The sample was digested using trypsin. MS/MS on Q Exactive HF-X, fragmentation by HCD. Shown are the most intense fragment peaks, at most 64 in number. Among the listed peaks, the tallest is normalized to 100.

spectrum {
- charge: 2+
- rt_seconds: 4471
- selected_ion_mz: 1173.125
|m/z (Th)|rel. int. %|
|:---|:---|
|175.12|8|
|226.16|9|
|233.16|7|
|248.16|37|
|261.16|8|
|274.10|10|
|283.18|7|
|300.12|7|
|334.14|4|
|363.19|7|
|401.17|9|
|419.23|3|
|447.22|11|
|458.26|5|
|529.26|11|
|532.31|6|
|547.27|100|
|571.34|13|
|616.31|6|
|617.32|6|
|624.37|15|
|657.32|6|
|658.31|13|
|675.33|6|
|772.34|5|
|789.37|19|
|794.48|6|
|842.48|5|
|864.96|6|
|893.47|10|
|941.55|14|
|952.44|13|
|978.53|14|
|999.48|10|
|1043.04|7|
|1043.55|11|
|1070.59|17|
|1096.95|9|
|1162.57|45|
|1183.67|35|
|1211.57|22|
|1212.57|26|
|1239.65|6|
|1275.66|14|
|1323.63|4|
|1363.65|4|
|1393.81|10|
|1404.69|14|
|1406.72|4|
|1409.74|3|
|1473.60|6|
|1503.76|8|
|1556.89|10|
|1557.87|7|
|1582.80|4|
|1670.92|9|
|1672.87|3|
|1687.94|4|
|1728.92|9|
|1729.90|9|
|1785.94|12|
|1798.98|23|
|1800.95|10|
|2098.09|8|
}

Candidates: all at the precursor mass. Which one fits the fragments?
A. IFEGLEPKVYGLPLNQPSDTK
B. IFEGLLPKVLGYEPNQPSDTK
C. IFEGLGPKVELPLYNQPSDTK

Final answer: C, IFEGLGPKVELPLYNQPSDTK.

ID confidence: confident
Explained peaks: y5 (547.27), y10 (1162.57), y2 (248.16), b11 (1183.67), b16 (1798.98), y7 (789.37), b10 (1070.59), y18^2+ (978.53), y12 (1404.69), y11 (1275.66), b9 (941.55), y8 (952.44), y6-NH3 (658.31), y16 (1785.94), y5-H2O (529.26), b4 (447.22), y19^2+ M+1 (1043.55), b14 (1556.89), y16^2+ (893.47), b13 (1393.81), y15 (1728.92), internal PK (226.16), b15 (1670.92), internal PSDT (401.17), b2 (261.16), y13 (1503.76), b19 (2098.09), internal GPK (283.18), internal PSD (300.12), a2 (233.16), y3 (363.19), y19^2+ (1043.04), y6-H2O (657.32), y15^2+ (864.96), y6 (675.33), internal PLYNQ (616.31), b6 (617.32), y7-NH3 (772.34), b8 (842.48), internal FEG (334.14), a4 (419.23)